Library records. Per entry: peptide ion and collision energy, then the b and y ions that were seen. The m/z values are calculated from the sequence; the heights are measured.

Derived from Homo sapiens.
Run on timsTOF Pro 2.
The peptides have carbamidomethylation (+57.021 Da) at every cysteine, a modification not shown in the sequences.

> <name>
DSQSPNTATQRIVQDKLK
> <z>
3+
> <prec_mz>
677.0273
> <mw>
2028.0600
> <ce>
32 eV
m/z,intensità,assegnazione
418.157,1698,b4
614.872,6791,y10 2+
650.391,1132,y11 2+
806.462,9999,y14 2+
849.979,8363,y15 2+
914.008,6982,y16 2+

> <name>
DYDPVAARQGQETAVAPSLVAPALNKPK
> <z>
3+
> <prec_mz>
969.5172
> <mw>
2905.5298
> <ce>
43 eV
m/z,intensità,assegnazione
394.124,3313,b3
419.761,1626,y8 2+
469.295,9877,y9 2+
486.303,4938,y4
491.177,6503,b4
617.880,7109,y12 2+
653.398,6025,y13 2+
702.932,5961,y14 2+
716.329,6865,b13 2+
732.320,1927,b7
738.451,8974,y15 2+
751.847,9999,b14 2+
767.477,9398,y7
801.381,6806,b15 2+
836.900,6025,b16 2+
838.515,5903,y8
888.421,2710,b8
928.942,4938,b18 2+
937.583,4216,y9
985.484,4577,b19 2+
1050.667,4638,y10
1070.537,6025,b21 2+
1123.634,5541,y22 2+
1137.699,6205,y11
1159.153,6205,y23 2+
1201.560,1265,b11
1208.687,5058,y24 2+
1234.752,4758,y12
1257.214,6503,y25 2+
1305.789,8612,y13
1404.857,4096,y14
1502.687,5239,b14

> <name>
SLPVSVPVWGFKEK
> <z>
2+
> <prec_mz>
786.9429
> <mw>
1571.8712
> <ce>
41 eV
m/z,intensità,assegnazione
276.155,3901,y2
298.176,6782,b3
397.245,3610,b4
404.250,4243,y3
484.277,5073,b5
551.319,4047,y4
583.345,3513,b6
608.340,3755,y5
680.398,3950,b7
794.420,4194,y6
893.488,5024,y7
965.545,536,b9
990.541,9999,y8
1089.609,1463,y9
1176.641,4194,y10
1275.710,4047,y11
1372.762,2243,y12
1485.846,3318,y13

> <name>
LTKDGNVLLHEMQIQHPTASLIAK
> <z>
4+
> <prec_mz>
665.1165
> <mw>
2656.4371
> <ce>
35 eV
m/z,intensità,assegnazione
343.234,1235,b3
400.747,8940,y8 2+
421.243,8588,b8 2+
458.261,3589,b4
531.350,4294,y5
533.306,7470,y10 2+
546.314,9174,b10 2+
589.848,1412,y11 2+
602.387,3410,y6
629.325,3589,b6
676.356,6528,b12 2+
703.435,2763,y7
719.398,6528,y13 2+
728.394,9999,b7
740.385,7411,b13 2+
783.919,7763,y14 2+
796.927,4941,b14 2+
800.488,8705,y8
841.478,2942,b8
852.448,6528,y15 2+
860.956,6703,b15 2+
908.991,8114,y16 2+
929.486,5649,b16 2+
937.547,6528,y9
954.562,3410,b9
965.533,6762,y17 2+
1015.067,4411,y18 2+
1100.599,3764,y20 2+
1107.570,4587,b20 2+
1164.112,6176,b21 2+
1220.663,5468,b11

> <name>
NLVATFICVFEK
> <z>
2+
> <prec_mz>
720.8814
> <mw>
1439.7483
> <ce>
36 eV
m/z,intensità,assegnazione
228.134,5707,b2
276.155,1588,y2
327.203,4506,b3
398.240,5063,b4
423.224,3091,y3
499.287,3862,b5
522.292,3176,y4
646.356,4206,b6
682.323,8110,y5
795.407,8368,y6
919.471,3776,b8
942.475,9999,y7
1043.523,6308,y8
1114.560,8456,y9
1213.629,5278,y10

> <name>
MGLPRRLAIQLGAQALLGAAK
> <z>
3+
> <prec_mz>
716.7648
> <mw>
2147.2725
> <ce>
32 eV
m/z,intensità,assegnazione
346.208,3466,y4
459.293,9999,y5
570.840,7465,y12 2+
625.382,7265,b11 2+
653.892,4799,b12 2+
711.408,9799,b6
797.494,7265,y16 2+
845.501,6000,b16 2+
902.043,5800,b17 2+
930.554,3933,b18 2+
966.072,666,b19 2+
980.613,7065,y19 2+
1001.591,4067,b20 2+

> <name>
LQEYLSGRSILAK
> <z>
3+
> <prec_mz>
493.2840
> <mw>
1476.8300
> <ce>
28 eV
m/z,intensità,assegnazione
218.150,4343,y2
242.150,2073,b2
331.234,1514,y3
416.256,3684,y8 2+
472.798,3420,y9 2+
474.251,3618,b8 2+
534.256,2138,b4
554.330,4934,y10 2+
618.851,9999,y11 2+
682.880,2632,y12 2+
687.451,2961,y6
831.505,7533,y8
944.589,2697,y9
1034.526,1250,b9

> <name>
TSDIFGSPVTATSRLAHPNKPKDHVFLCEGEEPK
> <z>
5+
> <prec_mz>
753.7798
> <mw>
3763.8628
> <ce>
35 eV
m/z,intensità,assegnazione
244.166,9657,y2
304.114,9320,b3
373.208,5170,y3
417.198,4353,b4
564.266,6191,b5
672.816,4082,y11 2+
688.315,5644,y6
708.320,9999,b7
730.330,8368,y12 2+
848.345,612,y7
961.430,4284,y8
1012.499,8368,y17 2+
1108.498,7006,y9
1207.566,4897,y10
1344.625,4965,y11
1684.800,612,y14

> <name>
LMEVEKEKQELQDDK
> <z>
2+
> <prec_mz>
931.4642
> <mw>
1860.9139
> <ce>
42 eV
m/z,intensità,assegnazione
245.132,6098,b2
374.174,7870,b3
505.225,9999,y4
602.285,3261,b5
618.309,3972,y5
747.352,6030,y6
859.423,2340,b7
875.411,4184,y7
987.518,7236,b8
1003.505,3545,y8

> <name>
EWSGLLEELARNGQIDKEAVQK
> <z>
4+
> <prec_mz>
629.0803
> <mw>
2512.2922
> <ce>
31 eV
m/z,intensità,assegnazione
316.129,3515,b2
351.711,3125,y6 2+
374.240,4257,y3
403.161,4062,b3
445.277,5273,y4
465.766,3672,y8 2+
574.320,2461,y5
642.833,2890,b11 2+
693.378,2890,y12 2+
702.414,3125,y6
728.365,1601,b13 2+
728.897,3593,y13 2+
785.439,3906,y14 2+
817.441,5585,y7
849.960,2929,y15 2+
906.450,6288,b16 2+
914.482,9999,y16 2+
930.525,1914,y8
970.497,391,b17 2+
971.024,6054,y17 2+
1099.592,3945,y20 2+
1128.557,2812,b10
1385.750,2109,y12

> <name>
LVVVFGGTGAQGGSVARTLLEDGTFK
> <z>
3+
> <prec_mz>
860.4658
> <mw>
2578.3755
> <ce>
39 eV
m/z,intensità,assegnazione
213.160,7475,b2
312.228,4433,b3
395.229,2885,y3
411.297,5722,b4
452.250,5566,y4
558.365,4382,b5
615.386,2783,b6
625.841,3813,y11 2+
672.408,4072,b7
775.912,2578,y15 2+
778.931,4484,b17 2+
809.404,5307,y7
830.477,3813,b9
839.942,5981,y16 2+
954.495,6493,y19 2+
983.005,5361,y20 2+
1011.516,5205,y21 2+
1085.050,9999,y22 2+
1134.585,4382,y23 2+
1143.608,5156,b24 2+
1184.119,8402,y24 2+